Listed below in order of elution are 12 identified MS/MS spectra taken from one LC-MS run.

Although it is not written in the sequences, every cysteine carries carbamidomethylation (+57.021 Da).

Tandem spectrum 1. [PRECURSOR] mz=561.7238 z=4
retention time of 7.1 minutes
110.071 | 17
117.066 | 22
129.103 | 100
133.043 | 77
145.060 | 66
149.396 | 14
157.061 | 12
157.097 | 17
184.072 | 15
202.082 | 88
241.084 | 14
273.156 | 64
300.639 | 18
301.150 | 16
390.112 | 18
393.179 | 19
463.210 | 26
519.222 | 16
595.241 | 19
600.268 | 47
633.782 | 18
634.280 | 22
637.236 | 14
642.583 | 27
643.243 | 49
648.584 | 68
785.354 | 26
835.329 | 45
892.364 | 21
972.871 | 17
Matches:
1. SGGVCNDCQHNTEGQHCQR (confidence 0.99)
Precursor mass error: +0.5 ppm
Taxon: Canis lupus
Measured neutral mass: 2242.866 Da
Fragment assignments: 110.071 [imm H], 117.066 [a(2)], 129.103 [int. GV-CO], 133.043 [imm C(cam)], 145.060 [b(2)], 157.097 [int. GV], 184.072 [b(3)-H2O], 202.082 [b(3)], 273.156 [a(4)], 300.639 [y(4)(2+)], 301.150 [b(4)], 390.112 [int. CND], 393.179 [y(6)(2+)], 463.210 [y(3)], 595.241 [y(14)(3+)], 600.268 [y(4)], 633.782 [y(10)(2+)], 634.280 [y(10)(2+) isotope], 648.584 [y(15)(3+)], 785.354 [y(6)], 835.329 [y(13)(2+)], 892.364 [y(14)(2+)]

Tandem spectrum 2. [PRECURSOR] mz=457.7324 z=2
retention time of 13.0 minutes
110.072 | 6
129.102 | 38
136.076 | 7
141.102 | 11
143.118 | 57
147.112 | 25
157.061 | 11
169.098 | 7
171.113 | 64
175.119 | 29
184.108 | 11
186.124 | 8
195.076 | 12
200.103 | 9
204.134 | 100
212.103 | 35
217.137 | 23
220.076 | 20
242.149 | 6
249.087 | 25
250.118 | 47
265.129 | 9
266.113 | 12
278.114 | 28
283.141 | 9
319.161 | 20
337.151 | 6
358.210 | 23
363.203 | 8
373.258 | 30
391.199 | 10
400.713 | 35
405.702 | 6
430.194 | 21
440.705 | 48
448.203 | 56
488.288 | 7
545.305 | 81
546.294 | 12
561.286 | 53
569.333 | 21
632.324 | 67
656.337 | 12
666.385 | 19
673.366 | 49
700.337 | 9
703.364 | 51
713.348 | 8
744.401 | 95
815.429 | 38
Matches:
1. NPAALEDGK (confidence 0.99)
Precursor mass error: -0.3 ppm
Measured neutral mass: 913.450 Da
Fragment assignments: 129.102 [y(1)-H2O], 147.112 [y(1)], 184.108 [a(2)], 186.124 [y(2)-H2O], 195.076 [b(2)-NH3], 204.134 [y(2)], 212.103 [b(2)], 265.129 [b(3)-H2O], 266.113 [b(3)-NH3], 283.141 [b(3)], 319.161 [y(3)], 337.151 [b(4)-NH3], 400.713 [y(8)(2+)], 430.194 [y(4)-H2O], 448.203 [y(4)], 561.286 [y(5)], 632.324 [y(6)], 703.364 [y(7)]

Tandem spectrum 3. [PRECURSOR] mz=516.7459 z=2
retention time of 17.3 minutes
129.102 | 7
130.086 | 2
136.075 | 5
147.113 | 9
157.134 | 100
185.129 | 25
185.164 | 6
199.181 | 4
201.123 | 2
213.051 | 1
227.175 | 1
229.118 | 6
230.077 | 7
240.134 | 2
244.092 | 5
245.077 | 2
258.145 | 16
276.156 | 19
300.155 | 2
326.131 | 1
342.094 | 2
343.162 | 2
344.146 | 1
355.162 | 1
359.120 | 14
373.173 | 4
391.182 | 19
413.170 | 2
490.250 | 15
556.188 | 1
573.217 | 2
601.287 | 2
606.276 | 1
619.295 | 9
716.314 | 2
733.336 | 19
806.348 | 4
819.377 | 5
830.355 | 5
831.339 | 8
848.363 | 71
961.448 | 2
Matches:
1. ALDNEVDEK (confidence 0.99)
Precursor mass error: +0.1 ppm
Taxon: Canis lupus
Measured neutral mass: 1031.477 Da
Fragment assignments: 129.102 [y(1)-H2O], 130.086 [y(1)-NH3], 147.113 [y(1)], 157.134 [a(2)], 185.129 [b(2)], 201.123 [int. LD-CO], 229.118 [int. LD], 230.077 [int. DN], 244.092 [int. NE], 245.077 [int. DE], 258.145 [y(2)-H2O], 276.156 [y(2)], 300.155 [b(3)], 343.162 [int. LDN], 344.146 [int. EVD], 359.120 [int. DNE], 373.173 [y(3)-H2O], 391.182 [y(3)], 490.250 [y(4)], 601.287 [y(5)-H2O], 619.295 [y(5)], 716.314 [y(6)-NH3], 733.336 [y(6)], 830.355 [y(7)-H2O], 831.339 [y(7)-NH3], 848.363 [y(7)], 961.448 [y(8)]

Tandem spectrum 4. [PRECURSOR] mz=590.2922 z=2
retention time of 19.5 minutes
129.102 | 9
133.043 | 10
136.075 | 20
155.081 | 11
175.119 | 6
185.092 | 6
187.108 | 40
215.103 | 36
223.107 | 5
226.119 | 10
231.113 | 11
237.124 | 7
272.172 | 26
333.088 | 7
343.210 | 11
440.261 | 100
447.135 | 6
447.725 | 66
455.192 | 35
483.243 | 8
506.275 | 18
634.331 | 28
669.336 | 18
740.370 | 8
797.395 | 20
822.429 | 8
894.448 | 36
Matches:
1. DVAPGAGGDPAPR (confidence 0.99)
Precursor mass error: +1.6 ppm
Measured neutral mass: 1178.570 Da
Fragment assignments: 155.081 [int. PG], 175.119 [y(1)], 187.108 [a(2)], 215.103 [b(2)], 226.119 [int. APG], 272.172 [y(2)], 343.210 [y(3)], 440.261 [y(4)], 447.725 [y(10)(2+)], 455.192 [int. PGAGGD], 483.243 [y(11)(2+)], 669.336 [y(7)], 740.370 [y(8)], 797.395 [y(9)], 894.448 [y(10)]

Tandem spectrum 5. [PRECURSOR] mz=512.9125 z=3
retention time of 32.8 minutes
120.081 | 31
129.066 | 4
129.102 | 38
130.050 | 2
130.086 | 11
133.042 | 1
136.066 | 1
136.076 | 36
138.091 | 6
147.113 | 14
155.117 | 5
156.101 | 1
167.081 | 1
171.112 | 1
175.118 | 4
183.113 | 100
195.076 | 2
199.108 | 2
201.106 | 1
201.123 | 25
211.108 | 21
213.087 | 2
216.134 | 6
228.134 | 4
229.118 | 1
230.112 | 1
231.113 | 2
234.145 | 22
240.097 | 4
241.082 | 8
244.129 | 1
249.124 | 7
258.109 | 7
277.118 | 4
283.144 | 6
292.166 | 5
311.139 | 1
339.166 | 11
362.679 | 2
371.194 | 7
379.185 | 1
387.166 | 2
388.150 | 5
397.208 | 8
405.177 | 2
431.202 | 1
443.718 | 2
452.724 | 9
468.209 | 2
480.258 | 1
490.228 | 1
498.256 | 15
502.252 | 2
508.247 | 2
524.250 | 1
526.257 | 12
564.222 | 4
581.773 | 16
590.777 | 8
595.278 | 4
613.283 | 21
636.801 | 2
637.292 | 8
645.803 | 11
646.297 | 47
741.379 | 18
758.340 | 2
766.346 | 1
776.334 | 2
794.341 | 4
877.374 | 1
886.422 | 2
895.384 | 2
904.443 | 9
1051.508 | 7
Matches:
1. EVQEFYKDTYSK (confidence 0.99)
Precursor mass error: +0.8 ppm
Taxon: Canis lupus
Measured neutral mass: 1535.716 Da
Fragment assignments: 120.081 [imm F], 129.102 [y(1)-H2O], 130.086 [y(1)-NH3], 136.076 [imm Y], 147.113 [y(1)], 199.108 [y(3)(2+)], 201.123 [a(2)], 211.108 [b(2)-H2O], 216.134 [y(2)-H2O], 228.134 [int. VQ], 229.118 [b(2)], 230.112 [int. QE-CO], 234.145 [y(2)], 240.097 [int. QE-H2O], 244.129 [int. KD], 249.124 [int. EF-CO], 258.109 [int. QE], 277.118 [int. EF], 283.144 [int. FY-CO], 292.166 [int. YK], 311.139 [int. FY], 339.166 [b(3)-H2O], 362.679 [y(6)-NH3(2+)], 371.194 [y(6)(2+)], 387.166 [int. QEF-H2O], 397.208 [y(3)], 405.177 [int. QEF], 443.718 [y(7)-H2O(2+)], 452.724 [y(7)(2+)], 468.209 [b(4)-H2O], 498.256 [y(4)], 526.257 [y(8)(2+)], 581.773 [y(9)-H2O(2+)], 590.777 [y(9)(2+)], 595.278 [y(5)-H2O], 613.283 [y(5)], 645.803 [y(10)-H2O(2+)], 646.297 [y(10)-NH3(2+)], 741.379 [y(6)], 886.422 [y(7)-H2O], 904.443 [y(7)], 1051.508 [y(8)]

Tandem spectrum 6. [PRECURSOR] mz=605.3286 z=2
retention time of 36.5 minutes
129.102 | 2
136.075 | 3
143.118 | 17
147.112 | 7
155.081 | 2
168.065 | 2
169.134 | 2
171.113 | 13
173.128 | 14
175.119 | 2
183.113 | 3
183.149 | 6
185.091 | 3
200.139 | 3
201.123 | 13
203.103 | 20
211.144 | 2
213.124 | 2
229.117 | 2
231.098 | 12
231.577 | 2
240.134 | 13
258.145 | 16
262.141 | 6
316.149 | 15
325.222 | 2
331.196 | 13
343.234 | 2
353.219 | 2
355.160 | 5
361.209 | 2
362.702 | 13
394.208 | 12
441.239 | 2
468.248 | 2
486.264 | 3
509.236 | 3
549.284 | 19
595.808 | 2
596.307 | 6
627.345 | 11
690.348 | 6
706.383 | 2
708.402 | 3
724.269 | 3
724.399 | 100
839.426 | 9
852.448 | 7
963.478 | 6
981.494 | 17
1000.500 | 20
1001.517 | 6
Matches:
1. GLSLDPPAQPSK (confidence 0.99)
Precursor mass error: +2.1 ppm
Taxon: Canis lupus
Measured neutral mass: 1208.643 Da
Fragment assignments: 129.102 [y(1)-H2O], 143.118 [a(2)], 147.112 [y(1)], 171.113 [b(2)], 173.128 [int. LS-CO], 183.113 [int. LS-H2O], 185.091 [int. PS], 201.123 [int. LS], 229.117 [int. LD], 240.134 [b(3)-H2O], 258.145 [b(3)], 316.149 [int. SLD], 331.196 [y(3)], 353.219 [b(4)-H2O], 362.702 [y(7)(2+)], 394.208 [int. PPAQ], 441.239 [y(4)-H2O], 468.248 [b(5)-H2O], 627.345 [y(6)], 706.383 [y(7)-H2O], 724.399 [y(7)], 839.426 [y(8)]

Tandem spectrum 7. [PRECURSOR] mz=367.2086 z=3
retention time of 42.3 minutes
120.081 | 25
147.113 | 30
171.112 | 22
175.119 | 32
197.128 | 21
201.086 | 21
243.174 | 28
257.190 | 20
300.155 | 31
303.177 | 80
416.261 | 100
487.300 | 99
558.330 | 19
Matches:
1. VAELEAALQR (confidence 0.99)
Precursor mass error: +0.6 ppm
Taxon: Canis lupus
Measured neutral mass: 1098.604 Da
Fragment assignments: 171.112 [b(2)], 175.119 [y(1)], 201.086 [int. AE], 300.155 [b(3)], 303.177 [y(2)], 416.261 [y(3)], 487.300 [y(4)], 558.330 [y(5)]

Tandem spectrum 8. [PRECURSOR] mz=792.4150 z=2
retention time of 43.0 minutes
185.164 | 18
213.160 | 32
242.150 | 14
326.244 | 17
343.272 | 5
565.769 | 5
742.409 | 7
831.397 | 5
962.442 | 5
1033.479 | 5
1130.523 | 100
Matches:
1. VLLQPAMENPSQTR (confidence 0.90)
Precursor mass error: +1.1 ppm
Taxon: Canis lupus
Measured neutral mass: 1582.815 Da
Fragment assignments: 185.164 [a(2)], 213.160 [b(2)], 242.150 [int. LQ], 326.244 [b(3)], 565.769 [y(10)(2+)], 831.397 [y(7)], 962.442 [y(8)], 1033.479 [y(9)], 1130.523 [y(10)]

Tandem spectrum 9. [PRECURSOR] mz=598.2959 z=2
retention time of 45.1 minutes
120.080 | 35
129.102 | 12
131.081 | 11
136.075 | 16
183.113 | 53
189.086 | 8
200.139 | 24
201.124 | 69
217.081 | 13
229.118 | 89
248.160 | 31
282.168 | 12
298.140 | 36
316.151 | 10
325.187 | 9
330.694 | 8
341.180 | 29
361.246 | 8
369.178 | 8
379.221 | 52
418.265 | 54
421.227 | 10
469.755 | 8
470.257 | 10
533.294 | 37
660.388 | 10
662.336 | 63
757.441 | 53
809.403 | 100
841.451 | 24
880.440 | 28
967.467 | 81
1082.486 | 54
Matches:
1. LDSAFEDGLTK (confidence 0.99)
Precursor mass error: +0.3 ppm
Measured neutral mass: 1194.577 Da
Fragment assignments: 120.080 [imm F], 129.102 [y(1)-H2O], 201.124 [a(2)], 229.118 [b(2)], 248.160 [y(2)], 298.140 [b(3)-H2O], 316.151 [b(3)], 361.246 [y(3)], 369.178 [b(4)-H2O], 418.265 [y(4)], 533.294 [y(5)], 662.336 [y(6)], 809.403 [y(7)], 880.440 [y(8)], 967.467 [y(9)]

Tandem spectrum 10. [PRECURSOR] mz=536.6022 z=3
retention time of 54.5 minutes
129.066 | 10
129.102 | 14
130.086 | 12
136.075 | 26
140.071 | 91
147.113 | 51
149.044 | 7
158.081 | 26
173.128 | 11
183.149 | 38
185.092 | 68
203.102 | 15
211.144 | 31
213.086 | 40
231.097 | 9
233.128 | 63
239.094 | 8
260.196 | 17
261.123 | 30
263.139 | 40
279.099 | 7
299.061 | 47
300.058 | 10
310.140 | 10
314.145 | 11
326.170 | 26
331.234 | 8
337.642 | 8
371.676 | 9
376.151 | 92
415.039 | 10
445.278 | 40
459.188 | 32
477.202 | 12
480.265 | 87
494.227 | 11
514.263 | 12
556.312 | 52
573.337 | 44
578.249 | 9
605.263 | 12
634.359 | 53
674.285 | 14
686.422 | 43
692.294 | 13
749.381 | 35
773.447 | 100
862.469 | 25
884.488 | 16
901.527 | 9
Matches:
1. ETPYDTQSLQNALK (confidence 0.99)
Precursor mass error: +0.6 ppm
Measured neutral mass: 1606.785 Da
Fragment assignments: 129.102 [y(1)-H2O], 130.086 [y(1)-NH3], 136.075 [imm Y], 147.113 [y(1)], 203.102 [a(2)], 213.086 [b(2)-H2O], 231.097 [b(2)], 260.196 [y(2)], 310.140 [b(3)-H2O], 314.145 [int. QNA], 331.234 [y(3)], 376.151 [int. PYD], 445.278 [y(4)], 477.202 [int. TPYD], 556.312 [y(5)-NH3], 573.337 [y(5)], 686.422 [y(6)], 692.294 [int. PYDTQS], 773.447 [y(7)], 884.488 [y(8)-NH3], 901.527 [y(8)]

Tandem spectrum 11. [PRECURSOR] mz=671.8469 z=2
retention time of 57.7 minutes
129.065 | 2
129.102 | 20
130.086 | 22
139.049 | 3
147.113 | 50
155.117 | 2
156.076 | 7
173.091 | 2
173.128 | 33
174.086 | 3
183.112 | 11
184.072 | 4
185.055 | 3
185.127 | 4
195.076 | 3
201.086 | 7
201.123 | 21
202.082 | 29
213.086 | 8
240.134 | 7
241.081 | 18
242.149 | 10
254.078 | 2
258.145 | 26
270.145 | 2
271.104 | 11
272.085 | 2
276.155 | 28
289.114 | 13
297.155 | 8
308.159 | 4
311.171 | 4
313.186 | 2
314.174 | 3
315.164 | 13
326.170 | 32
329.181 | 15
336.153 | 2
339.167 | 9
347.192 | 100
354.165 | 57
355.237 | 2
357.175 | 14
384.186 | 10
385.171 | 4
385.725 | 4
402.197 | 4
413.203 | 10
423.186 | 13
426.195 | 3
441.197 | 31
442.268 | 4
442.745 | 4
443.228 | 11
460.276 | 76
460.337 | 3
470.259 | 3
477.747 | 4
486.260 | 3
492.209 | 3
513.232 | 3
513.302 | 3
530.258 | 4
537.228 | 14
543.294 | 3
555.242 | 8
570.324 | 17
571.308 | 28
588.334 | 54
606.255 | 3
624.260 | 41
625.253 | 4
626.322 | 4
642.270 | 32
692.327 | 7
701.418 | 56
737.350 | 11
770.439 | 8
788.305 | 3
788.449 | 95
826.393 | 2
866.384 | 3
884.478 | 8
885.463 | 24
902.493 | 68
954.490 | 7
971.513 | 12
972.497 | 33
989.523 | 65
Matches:
1. (-17.03)-QELSNSLQIAEK (confidence 0.99)
Precursor mass error: +1.2 ppm
Taxon: Canis lupus
Measured neutral mass: 1341.679 Da
Fragment assignments: 129.102 [y(1)-H2O], 130.086 [y(1)-NH3], 147.113 [y(1)], 173.091 [int. AE-CO], 173.128 [int. LS-CO], 174.086 [int. SN-CO], 183.112 [int. LS-H2O], 184.072 [int. SN-H2O], 185.127 [int. IA], 201.086 [int. AE], 201.123 [int. LS], 202.082 [int. SN], 213.086 [a(2)], 241.081 [b(2)], 242.149 [int. LQ], 258.145 [y(2)-H2O], 271.104 [int. SNS-H2O], 276.155 [y(2)], 289.114 [int. SNS], 297.155 [int. LSN-H2O], 313.186 [int. QIA], 315.164 [int. LSN], 326.170 [a(3)], 329.181 [y(3)-H2O], 336.153 [b(3)-H2O], 347.192 [y(3)], 354.165 [b(3)], 385.725 [y(7)-H2O(2+)], 402.197 [int. LSNS], 413.203 [a(4)], 423.186 [b(4)-H2O], 441.197 [b(4)], 442.268 [y(4)-H2O], 442.745 [y(8)-H2O(2+)], 460.276 [y(4)], 486.260 [y(9)-H2O(2+)], 537.228 [b(5)-H2O], 543.294 [y(10)-NH3(2+)], 555.242 [b(5)], 570.324 [y(5)-H2O], 571.308 [y(5)-NH3], 588.334 [y(5)], 624.260 [b(6)-H2O], 642.270 [b(6)], 701.418 [y(6)], 737.350 [b(7)-H2O], 770.439 [y(7)-H2O], 788.449 [y(7)], 866.384 [b(8)-NH3], 884.478 [y(8)-H2O], 885.463 [y(8)-NH3], 902.493 [y(8)], 971.513 [y(9)-H2O], 972.497 [y(9)-NH3], 989.523 [y(9)]

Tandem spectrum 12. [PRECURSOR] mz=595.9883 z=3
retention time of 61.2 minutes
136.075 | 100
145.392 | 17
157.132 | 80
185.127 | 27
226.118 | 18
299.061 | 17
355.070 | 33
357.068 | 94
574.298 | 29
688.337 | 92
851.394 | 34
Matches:
1. ALEPQGLLLYNGNAQGK (confidence 0.90)
Precursor mass error: +0.5 ppm
Measured neutral mass: 1784.943 Da
Fragment assignments: 136.075 [imm Y], 157.132 [a(2)], 185.127 [b(2)], 226.118 [int. PQ], 574.298 [y(6)], 688.337 [y(7)], 851.394 [y(8)]

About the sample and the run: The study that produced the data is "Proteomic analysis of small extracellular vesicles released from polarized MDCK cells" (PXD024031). The sample analysed here came from Canis lupus familiaris. The study asks whether polarized epithelial cells release distinct types of small extracellular vesicles from their apical and basolateral sides. Small extracellular vesicles were isolated from the conditioned media of polarized MDCK cells grown on culture inserts and analysed by shotgun proteomics. Sample details: strain: MDCK; material: small extracellular vesicles (100,000 g pellet) from conditioned medium; medium: culture medium without fetal bovine serum. Digestion enzyme: trypsin. Note that the instrument was Q Exactive.